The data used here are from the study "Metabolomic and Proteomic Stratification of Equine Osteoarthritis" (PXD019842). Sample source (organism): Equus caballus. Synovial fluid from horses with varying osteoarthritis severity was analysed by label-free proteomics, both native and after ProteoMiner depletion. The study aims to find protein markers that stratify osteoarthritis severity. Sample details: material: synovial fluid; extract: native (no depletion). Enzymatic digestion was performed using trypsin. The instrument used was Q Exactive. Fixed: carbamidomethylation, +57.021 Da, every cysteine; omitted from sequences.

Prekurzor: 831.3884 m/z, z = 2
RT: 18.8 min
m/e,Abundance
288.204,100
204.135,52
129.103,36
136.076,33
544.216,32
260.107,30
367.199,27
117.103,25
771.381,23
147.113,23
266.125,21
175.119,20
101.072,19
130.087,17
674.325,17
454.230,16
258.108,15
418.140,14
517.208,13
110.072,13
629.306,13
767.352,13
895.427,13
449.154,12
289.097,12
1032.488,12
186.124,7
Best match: VCQELHNQQASYGK
Certainty: 99%
Calculated mass: 1660.7628 Da
Bonds covered: 8 of 13
Protein: Serotransferrin (TF, P27425)
Protein's organism: Equus caballus
Precursor neutral mass: 1660.762 Da
Specificity: one end was not made by the enzyme
Stretches of unproven order: V1-C2, Q3-E4, N7-A10
Marked peaks:
101.072,imm(Q)
110.072,imm(H)
129.103,y1-H2O+
130.087,y1-NH3+
136.076,imm(Y)
147.113,y1+
186.124,y2-H2O+
204.135,y2+
258.108,QE internal
260.107,b2+
289.097,CQ internal
367.199,y3+
418.140,CQE internal
454.230,y4+
517.208,b4+
767.352,b6+
895.427,y8+
1032.488,y9+